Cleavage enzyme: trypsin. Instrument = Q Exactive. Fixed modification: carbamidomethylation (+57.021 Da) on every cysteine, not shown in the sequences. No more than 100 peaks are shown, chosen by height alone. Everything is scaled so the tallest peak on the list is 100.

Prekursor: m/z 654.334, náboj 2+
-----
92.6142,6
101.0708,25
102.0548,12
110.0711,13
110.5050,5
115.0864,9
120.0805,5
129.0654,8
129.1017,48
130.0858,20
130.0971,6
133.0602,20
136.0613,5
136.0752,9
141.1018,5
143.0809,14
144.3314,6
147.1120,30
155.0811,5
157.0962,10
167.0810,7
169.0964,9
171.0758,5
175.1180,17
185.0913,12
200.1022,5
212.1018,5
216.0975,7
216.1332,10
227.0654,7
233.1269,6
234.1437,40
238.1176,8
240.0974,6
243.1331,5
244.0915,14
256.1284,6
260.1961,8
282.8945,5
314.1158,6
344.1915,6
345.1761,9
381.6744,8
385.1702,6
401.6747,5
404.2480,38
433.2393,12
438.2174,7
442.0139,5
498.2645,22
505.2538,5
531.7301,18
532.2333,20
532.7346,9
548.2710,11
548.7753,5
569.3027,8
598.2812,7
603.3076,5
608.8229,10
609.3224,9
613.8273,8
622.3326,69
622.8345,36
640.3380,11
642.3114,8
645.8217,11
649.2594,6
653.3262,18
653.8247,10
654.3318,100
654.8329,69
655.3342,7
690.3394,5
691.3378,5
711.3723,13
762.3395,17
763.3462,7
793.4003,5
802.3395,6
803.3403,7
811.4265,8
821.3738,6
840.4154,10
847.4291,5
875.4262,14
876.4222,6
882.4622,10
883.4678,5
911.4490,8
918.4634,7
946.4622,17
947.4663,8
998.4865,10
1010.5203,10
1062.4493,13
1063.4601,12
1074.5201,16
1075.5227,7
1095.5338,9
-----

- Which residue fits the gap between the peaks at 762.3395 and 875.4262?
  The gap equals 113.0867 and corresponds to leucine or isoleucine (L/I), which has a residue mass of 113.0841.

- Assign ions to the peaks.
  101.0708 immonium Q; 102.0548 immonium E; 129.1017 y1-H2O; 130.0858 y1-NH3; 147.1120 y1; 171.0758 b2-CH4SO; 216.1332 y2-H2O; 234.1437 y2; 344.1915 y3-H2O; 345.1761 y3-NH3; 381.6744 b6++; 433.2393 y4; 438.2174 b7++; 622.3326 prec-CH4SO++; 622.8345 prec-CH4SO++ isotope; 645.8217 prec-NH3++; 649.2594 b5; 654.3318 prec++; 654.8329 prec++ isotope; 655.3342 prec++ 2nd isotope; 762.3395 b6; 763.3462 b6 isotope; 811.4265 b7-CH4SO; 847.4291 a7; 875.4262 b7; 876.4222 b7 isotope; 882.4622 b8-CH4SO; 883.4678 b8-CH4SO isotope; 918.4634 a8; 946.4622 b8; 947.4663 b8 isotope; 1010.5203 b9-CH4SO; 1074.5201 b9; 1075.5227 b9 isotope

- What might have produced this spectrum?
  M[Oxidation]SREEILAQSK [99%]

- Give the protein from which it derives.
  Myosin-9 (MYH9, A0A671YF00), residues 1671 to 1681.